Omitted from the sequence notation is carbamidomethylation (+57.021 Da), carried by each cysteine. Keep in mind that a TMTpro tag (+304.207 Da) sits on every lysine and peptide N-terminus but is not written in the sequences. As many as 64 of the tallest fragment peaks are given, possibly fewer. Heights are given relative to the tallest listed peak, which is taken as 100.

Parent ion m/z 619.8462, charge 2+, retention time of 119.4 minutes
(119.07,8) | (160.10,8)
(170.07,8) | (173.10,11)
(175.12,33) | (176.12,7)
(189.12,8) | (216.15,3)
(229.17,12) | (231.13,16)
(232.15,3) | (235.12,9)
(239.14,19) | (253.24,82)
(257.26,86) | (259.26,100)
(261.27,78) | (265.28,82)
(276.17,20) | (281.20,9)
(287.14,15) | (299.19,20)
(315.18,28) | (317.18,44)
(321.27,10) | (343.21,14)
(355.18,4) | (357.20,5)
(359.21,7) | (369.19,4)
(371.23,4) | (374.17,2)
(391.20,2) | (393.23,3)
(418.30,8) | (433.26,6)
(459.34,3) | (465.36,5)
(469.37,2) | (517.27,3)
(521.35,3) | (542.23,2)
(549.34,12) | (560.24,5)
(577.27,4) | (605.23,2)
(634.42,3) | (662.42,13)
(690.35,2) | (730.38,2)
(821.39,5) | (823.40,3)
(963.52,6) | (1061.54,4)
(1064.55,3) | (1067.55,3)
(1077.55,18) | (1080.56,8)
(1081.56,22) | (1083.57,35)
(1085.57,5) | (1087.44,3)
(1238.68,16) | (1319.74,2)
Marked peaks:
- y1, 175.12
- y1 isotope, 176.12
- y2, 276.17
- y3-NH3, 374.17
- y3, 391.20
- b1, 418.30
- a2, 521.35
- b2, 549.34
- y4-NH3, 560.24
- y4, 577.27
- a3, 634.42
- b3, 662.42
- y5, 690.35
- y6, 821.39
- b5, 963.52
- b6, 1064.55
- parent, 1238.68
Rank 1: LMIWDTR (0.85)
Modifications: only the fixed ones | Elemental formula: C50[13C]7H92N12[15N]2O14S | Error: -2.8 ppm | Intensity explained: 15% | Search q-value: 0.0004 | Precursor neutral mass: 1237.678 Da | Order not shown by the fragments: none

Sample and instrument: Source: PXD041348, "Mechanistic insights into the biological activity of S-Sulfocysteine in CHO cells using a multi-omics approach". Biological source: Cricetulus griseus. enzyme=trypsin. For these measurements the instrument was timsTOF Pro.